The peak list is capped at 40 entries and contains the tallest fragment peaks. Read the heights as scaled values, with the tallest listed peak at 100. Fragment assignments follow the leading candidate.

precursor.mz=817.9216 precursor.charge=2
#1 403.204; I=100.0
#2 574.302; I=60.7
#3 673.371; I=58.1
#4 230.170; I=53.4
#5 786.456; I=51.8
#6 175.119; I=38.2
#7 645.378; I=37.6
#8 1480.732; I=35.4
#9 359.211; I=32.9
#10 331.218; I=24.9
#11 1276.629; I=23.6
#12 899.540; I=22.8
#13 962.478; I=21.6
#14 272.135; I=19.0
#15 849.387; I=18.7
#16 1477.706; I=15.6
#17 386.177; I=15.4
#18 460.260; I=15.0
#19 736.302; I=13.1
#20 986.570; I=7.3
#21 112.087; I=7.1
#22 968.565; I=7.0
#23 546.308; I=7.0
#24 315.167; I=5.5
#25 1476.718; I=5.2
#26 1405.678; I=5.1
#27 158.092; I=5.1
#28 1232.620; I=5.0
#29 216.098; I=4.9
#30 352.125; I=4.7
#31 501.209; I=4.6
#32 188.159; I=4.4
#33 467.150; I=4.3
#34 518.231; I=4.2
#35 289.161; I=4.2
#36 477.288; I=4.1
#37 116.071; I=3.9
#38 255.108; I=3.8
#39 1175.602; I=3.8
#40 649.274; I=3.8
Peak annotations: 175.12 y1 | 289.16 y2 | 403.20 y3 | 518.23 y4 | 649.27 y5 | 736.30 y6 | 849.39 y7 | 962.48 y8 | 1276.63 y11 | 359.21 b1 | 460.26 b2 | 574.30 b3 | 673.37 b4 | 786.46 b5 | 899.54 b6 | 986.57 b7 | 158.09 y1-NH3 | 272.14 y2-NH3 | 386.18 y3-NH3 | 501.21 y4-NH3 | 968.57 b7-H2O | 331.22 a1 | 546.31 a3 | 645.38 a4 | 216.10 internal-TN | 315.17 internal-TNV | 112.09 imm. R-NH3 | 230.17 tag ion
Leading candidate: (+229.16)-ETNVILSMDNNR
Confidence: almost certain
Elemental formula: C64[13C]4H116N19[15N]O24S | Share of listed intensity explained: 88% | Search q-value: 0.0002 | Source protein: Keratin, type II cytoskeletal 1 (KRT1, P04264) | Residues: 332-343 | Peptide ends: one end was not made by the enzyme | Order taken from the database: none

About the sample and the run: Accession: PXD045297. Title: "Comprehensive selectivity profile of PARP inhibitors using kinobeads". The sample was prepared from Homo sapiens. Conditions of this sample: material: lysate mix of HEK293, K-562, HepG2 cells and placenta; method: kinobeads pull-down, TMT labelled. The proteins underwent trypsin digestion.